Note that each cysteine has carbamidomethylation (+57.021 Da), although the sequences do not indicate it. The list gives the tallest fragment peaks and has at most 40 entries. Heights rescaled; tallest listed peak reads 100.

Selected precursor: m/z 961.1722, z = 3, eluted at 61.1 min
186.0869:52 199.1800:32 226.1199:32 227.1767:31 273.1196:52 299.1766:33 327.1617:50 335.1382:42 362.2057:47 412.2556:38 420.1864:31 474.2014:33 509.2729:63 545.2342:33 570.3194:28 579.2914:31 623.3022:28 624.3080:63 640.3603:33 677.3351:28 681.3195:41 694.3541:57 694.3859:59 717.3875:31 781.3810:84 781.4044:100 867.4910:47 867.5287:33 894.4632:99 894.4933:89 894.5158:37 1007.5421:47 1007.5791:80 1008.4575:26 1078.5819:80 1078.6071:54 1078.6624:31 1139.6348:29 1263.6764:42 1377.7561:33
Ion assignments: 894.4632: y8 | 781.3810: y7 | 1078.5819: y10 | 509.2729: y4 | 694.3541: y6 | 273.1196: int(GNT) | 362.2057: y3 | 867.4910: b8 | 1007.5421: y9 | 1263.6764: y12 | 412.2556: b4 | 640.3603: b6 | 199.1800: a2 | 420.1864: int(SGQF) | 227.1767: b2 | 677.3351: y6-NH3
Suggested sequence: LIQGLDNIGNTTTYNGQALLSGQFTNK, probable
Mods: none
Elemental formula: C125H201N35O43
Theoretical neutral mass: 2880.4618 Da
Mass error: +11.5 ppm
Cleavages seen: 12 of 26
Source protein: Flagellin A (flaA, P0A0S1)
Taxon: Helicobacter pylori
Measured neutral mass: 2880.495 Da

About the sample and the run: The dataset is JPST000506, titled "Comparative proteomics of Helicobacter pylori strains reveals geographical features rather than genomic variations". Recorded for this sample: organism: Helicobacter pylori. For digestion, trypsin was used.